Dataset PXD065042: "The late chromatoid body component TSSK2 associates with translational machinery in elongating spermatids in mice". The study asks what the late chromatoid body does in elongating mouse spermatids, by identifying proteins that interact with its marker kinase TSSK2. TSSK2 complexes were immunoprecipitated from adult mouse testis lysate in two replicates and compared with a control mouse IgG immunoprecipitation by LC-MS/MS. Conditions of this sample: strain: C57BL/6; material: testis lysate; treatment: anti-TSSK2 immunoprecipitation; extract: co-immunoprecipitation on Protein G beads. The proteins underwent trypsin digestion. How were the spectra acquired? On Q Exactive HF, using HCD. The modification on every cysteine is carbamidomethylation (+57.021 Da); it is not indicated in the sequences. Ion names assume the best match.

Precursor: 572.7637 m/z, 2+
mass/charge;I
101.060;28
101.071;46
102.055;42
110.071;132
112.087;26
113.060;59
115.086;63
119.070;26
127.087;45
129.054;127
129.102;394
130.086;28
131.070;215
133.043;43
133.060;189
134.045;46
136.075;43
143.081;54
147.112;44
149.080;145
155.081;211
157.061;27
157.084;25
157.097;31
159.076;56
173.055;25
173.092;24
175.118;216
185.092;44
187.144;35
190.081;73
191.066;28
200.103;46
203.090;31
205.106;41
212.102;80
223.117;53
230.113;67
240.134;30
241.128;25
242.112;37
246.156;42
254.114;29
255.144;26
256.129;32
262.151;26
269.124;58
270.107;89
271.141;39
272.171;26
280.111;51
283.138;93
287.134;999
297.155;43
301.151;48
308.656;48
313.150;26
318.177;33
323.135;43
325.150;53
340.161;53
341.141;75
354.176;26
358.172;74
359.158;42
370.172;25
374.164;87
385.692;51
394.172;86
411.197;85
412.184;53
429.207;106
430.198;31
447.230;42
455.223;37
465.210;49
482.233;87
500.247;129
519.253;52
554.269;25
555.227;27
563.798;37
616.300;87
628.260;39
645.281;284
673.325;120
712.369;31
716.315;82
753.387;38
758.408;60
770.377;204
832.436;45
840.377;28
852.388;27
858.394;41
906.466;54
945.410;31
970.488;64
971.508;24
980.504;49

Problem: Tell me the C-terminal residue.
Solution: N (asparagine).

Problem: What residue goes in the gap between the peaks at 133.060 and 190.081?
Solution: Gap of 57.021 observed, consistent with residue mass 57.021 for glycine (G).

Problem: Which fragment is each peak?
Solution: 133.060: y1 | 190.081: y2 | 287.134: y3 | 374.164: y4 | 645.281: y7 | 716.315: y8 | 143.081: b2 | 230.113: b3 | 301.151: b4 | 429.207: b5 | 500.247: b6 | 858.394: b10 | 173.055: y2-NH3 | 269.124: y3-H2O | 270.107: y3-NH3 | 628.260: y7-NH3 | 212.102: b3-H2O | 283.138: b4-H2O | 411.197: b5-H2O | 412.184: b5-NH3 | 482.233: b6-H2O | 840.377: b10-H2O | 115.086: a2 | 242.112: SPG internal | 256.129: APS internal | 271.141: AQA internal | 297.155: QAP internal | 358.172: ASAQ internal | 359.158: PSSS internal | 101.071: immonium Q

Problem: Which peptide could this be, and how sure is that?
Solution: AASAQAPSSSPGN
Assignment confidence: 99%
Alternatives: -

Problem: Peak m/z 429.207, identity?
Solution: The annotation at m/z 429.207 is b5, which stands for the first 5 residues (AASAQ), charge 1+.

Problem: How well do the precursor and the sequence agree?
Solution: By calculation the m/z is 572.7651, which means an error of -2.4 ppm.

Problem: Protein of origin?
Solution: Ensconsin (Map7, O88735), residues 357 to 369.